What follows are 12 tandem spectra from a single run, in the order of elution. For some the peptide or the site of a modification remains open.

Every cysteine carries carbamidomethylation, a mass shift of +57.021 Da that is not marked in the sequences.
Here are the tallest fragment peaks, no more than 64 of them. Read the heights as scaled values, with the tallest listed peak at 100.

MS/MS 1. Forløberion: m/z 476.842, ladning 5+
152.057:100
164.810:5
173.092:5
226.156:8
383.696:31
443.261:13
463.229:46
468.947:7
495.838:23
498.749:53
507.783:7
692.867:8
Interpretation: unknown

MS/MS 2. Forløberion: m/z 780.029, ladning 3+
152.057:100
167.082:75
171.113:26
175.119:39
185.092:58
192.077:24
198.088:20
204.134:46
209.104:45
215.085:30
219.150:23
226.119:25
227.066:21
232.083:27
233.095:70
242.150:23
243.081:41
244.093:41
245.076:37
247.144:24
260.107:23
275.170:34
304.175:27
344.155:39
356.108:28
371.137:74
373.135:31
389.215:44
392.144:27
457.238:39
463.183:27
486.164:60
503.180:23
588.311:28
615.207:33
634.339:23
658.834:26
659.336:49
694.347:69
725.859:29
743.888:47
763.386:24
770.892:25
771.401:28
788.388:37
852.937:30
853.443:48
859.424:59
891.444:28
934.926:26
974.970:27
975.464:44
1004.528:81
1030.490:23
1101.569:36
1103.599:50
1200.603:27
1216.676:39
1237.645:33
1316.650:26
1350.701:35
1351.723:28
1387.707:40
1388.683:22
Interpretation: unassigned
Part of the spectrum fits: EMQDEFAVASQNKAEAAQNAGK [z=3] - y2 204.13, y3 275.17, y4 389.22, y6 588.31, y8 788.39, y9 859.42, y11 1101.57, y13 1316.65

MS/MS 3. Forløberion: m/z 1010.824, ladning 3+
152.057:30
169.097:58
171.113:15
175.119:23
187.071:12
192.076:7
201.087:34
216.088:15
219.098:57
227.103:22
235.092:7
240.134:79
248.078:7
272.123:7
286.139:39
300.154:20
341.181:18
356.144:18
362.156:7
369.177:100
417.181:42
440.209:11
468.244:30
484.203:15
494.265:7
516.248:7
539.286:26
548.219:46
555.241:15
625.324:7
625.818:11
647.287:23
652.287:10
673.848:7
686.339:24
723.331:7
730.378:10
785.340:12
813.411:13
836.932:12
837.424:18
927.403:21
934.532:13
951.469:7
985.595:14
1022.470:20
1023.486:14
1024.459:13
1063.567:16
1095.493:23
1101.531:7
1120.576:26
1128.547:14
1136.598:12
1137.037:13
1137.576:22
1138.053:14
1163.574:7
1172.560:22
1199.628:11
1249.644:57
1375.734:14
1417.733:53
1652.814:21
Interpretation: no confident match

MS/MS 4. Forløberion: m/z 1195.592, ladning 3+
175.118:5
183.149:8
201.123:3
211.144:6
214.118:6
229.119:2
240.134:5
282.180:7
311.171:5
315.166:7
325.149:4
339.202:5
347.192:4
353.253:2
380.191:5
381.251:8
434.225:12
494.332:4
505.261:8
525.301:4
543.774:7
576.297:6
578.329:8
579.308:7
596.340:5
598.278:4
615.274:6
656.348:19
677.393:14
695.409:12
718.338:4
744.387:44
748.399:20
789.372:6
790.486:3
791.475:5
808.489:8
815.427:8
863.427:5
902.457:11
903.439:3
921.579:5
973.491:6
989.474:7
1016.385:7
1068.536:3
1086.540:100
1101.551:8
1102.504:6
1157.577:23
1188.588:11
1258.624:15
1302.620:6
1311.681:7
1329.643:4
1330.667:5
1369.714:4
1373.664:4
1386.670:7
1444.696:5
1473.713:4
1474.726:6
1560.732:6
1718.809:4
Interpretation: none found
Part of the spectrum fits: VNTPIAVLLDEGESAGDIASASSGATAPSSAPAAASAEK [z=3] - b2 214.12, b3 315.17, y3 347.19, y4 434.23, y5 505.26, b5 525.30, y6 576.30, b6 596.34, b7 695.41, y8 744.39, b8 808.49, y9 815.43, y10 902.46, b9 921.58, y12 1086.54, y13 1157.58, y14 1258.62, y17 1473.71, y20 1718.81

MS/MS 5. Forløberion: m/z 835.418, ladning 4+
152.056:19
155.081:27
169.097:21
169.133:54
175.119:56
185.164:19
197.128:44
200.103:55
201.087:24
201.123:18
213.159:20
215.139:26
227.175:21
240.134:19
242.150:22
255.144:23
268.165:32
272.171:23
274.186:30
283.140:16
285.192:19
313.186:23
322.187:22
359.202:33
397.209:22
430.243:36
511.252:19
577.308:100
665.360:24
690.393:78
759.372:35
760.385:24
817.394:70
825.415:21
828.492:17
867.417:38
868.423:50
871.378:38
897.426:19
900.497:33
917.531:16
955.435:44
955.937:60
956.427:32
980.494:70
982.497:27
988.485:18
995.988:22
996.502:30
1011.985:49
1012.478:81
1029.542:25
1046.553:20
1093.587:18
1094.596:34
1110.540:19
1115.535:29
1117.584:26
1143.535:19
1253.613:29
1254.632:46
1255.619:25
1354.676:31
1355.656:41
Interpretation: no confident match

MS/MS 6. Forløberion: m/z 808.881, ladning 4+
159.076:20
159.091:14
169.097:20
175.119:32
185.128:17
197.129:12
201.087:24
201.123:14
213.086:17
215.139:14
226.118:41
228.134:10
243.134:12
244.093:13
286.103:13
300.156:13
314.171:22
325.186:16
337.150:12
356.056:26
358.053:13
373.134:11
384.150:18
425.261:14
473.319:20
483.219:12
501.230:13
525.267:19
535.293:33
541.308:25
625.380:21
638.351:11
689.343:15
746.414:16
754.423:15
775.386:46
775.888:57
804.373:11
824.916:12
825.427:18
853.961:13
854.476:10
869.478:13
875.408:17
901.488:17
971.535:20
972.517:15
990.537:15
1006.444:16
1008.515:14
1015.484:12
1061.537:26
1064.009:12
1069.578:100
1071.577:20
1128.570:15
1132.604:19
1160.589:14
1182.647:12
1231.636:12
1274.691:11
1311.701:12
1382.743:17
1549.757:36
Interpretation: no reliable match

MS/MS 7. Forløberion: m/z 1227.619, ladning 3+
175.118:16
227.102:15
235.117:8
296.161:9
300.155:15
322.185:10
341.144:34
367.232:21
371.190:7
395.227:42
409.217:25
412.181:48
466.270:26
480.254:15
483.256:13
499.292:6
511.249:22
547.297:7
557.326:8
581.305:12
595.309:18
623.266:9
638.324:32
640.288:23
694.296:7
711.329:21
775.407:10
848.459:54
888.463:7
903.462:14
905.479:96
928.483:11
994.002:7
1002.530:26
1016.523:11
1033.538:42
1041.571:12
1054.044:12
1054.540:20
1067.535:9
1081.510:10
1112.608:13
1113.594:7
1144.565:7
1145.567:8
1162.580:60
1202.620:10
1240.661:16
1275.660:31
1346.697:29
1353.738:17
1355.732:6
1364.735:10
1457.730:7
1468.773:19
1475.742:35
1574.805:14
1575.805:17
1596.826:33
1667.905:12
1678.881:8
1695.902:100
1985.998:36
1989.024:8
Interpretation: no peptide assigned

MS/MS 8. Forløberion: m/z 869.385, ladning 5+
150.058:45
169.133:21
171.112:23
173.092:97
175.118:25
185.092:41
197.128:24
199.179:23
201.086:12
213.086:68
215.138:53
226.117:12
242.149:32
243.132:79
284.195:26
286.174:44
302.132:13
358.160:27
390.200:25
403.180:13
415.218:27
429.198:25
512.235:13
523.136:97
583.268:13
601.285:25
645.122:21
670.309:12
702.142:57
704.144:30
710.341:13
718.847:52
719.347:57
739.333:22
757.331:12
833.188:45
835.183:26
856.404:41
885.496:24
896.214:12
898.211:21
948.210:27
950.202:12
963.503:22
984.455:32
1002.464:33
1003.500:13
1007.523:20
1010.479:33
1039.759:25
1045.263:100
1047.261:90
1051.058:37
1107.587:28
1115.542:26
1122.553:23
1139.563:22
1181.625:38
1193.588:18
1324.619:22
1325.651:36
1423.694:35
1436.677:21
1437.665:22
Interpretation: no confident match

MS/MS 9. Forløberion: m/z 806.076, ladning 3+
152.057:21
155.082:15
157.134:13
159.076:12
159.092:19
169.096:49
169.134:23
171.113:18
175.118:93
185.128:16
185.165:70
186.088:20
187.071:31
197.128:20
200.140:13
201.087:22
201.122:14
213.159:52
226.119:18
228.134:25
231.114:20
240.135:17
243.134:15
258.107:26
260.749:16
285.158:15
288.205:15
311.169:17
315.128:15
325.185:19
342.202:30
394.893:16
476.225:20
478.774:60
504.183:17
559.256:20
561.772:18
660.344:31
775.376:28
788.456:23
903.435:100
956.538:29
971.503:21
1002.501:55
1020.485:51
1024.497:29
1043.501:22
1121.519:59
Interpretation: unassigned

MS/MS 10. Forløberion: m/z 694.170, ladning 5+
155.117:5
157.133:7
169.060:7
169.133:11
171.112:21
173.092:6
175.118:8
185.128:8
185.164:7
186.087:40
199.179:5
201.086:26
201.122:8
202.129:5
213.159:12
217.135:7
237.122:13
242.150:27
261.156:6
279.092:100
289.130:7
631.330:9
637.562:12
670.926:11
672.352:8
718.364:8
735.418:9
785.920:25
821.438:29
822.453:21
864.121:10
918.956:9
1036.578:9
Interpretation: none found

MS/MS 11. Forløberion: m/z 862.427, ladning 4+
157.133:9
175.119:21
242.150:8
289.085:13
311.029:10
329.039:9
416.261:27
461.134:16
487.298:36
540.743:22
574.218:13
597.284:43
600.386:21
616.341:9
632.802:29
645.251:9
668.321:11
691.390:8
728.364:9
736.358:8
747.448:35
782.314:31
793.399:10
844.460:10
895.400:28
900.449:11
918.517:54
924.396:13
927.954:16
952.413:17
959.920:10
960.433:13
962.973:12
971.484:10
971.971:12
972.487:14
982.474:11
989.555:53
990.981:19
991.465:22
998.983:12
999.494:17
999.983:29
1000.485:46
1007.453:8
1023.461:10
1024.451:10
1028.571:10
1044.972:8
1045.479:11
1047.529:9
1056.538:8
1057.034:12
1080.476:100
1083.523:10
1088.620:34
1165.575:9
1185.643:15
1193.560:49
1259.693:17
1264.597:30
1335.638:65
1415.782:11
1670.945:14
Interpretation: none found

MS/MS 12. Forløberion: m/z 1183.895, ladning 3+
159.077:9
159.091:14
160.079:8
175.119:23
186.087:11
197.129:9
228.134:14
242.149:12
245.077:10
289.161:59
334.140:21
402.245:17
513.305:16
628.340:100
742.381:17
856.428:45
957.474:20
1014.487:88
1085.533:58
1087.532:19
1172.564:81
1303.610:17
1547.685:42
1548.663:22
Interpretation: not identified
Part of the spectrum fits: WTLNALVSAEEMGITSANIDEMSAGTNNPEINR [z=3] - y1 175.12, y2 289.16, y3 402.25, y5 628.34, y6 742.38, y7 856.43, y8 957.47, y10 1085.53, y11 1172.56, y12 1303.61, y14 1547.69

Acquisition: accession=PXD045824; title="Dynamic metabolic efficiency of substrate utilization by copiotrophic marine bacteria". The study's record names Alteromonas macleodii and Ruegeria pomeroyi DSS-3. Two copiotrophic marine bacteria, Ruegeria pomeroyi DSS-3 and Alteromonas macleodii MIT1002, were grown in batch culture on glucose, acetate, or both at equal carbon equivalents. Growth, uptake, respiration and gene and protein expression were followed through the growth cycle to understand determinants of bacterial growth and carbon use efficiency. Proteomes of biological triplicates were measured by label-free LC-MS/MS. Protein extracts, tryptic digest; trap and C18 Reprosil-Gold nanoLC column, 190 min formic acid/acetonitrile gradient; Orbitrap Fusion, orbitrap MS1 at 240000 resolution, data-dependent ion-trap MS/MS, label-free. Sample conditions: strain: DSS-3; material: cells; medium: glucose + acetate. The protein sample was treated with trypsin for digestion. The peptides were measured on Orbitrap Fusion.